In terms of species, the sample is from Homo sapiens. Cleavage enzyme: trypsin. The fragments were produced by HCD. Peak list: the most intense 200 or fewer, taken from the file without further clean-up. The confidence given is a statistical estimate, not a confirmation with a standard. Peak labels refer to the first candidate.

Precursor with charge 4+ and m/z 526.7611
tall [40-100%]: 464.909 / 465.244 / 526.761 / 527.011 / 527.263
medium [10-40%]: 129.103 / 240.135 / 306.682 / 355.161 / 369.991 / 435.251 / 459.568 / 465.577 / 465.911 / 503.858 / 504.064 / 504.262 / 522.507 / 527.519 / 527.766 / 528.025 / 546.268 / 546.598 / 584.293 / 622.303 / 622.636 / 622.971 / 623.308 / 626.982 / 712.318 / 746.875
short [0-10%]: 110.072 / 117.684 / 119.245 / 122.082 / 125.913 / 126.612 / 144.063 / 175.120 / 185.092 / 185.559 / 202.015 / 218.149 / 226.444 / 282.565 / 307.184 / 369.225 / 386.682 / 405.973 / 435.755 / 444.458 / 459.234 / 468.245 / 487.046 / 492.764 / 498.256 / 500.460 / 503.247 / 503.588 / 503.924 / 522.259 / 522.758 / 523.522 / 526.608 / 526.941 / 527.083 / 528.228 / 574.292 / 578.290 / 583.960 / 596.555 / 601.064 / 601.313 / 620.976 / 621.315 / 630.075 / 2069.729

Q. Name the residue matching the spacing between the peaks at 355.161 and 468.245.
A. With a residue mass of 113.084, leucine or isoleucine (L/I) matches the gap of 113.084.

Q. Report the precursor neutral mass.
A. 2103.015 Da, where the mass equals 4 times (m/z − 1.00728).

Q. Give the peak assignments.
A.
* 110.07 = immonium H
* 175.12 = y1
* 240.14 = b2
* 306.68 = y5^2+
* 307.18 = y5^2+ isotope
* 355.16 = b3
* 369.23 = y3
* 435.25 = y7^2+
* 435.76 = y7^2+ isotope
* 464.91 = y11^3+
* 465.24 = y11^3+ isotope
* 465.58 = y11^3+ 2nd isotope
* 465.91 = y11^3+ 3rd isotope
* 468.25 = b4
* 492.76 = y8^2+
* 503.25 = b8^2+
* 522.26 = p-18^4+
* 522.51 = p-17^4+
* 522.76 = p-17^4+ isotope
* 526.76 = p^4+
* 527.01 = p^4+ isotope
* 527.26 = p^4+ 2nd isotope
* 527.52 = p^4+ 3rd isotope
* 546.27 = y13^3+
* 546.60 = y13^3+ isotope
* 583.96 = y14^3+
* 584.29 = y14^3+ isotope
* 622.30 = y15^3+
* 622.64 = y15^3+ isotope
* 622.97 = y15^3+ 2nd isotope
* 623.31 = y15^3+ 3rd isotope
* 712.32 = b6

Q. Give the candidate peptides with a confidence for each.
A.
* (-17.03)-QKDLEDHRDDKESRPPR	almost certain, 99%

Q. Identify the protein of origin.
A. Histone-lysine N-methyltransferase EZH2 (EZH2, Q15910), residues 200 to 216.

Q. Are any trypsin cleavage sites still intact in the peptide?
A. 3, on the C-terminal side of K2, R8 and K11.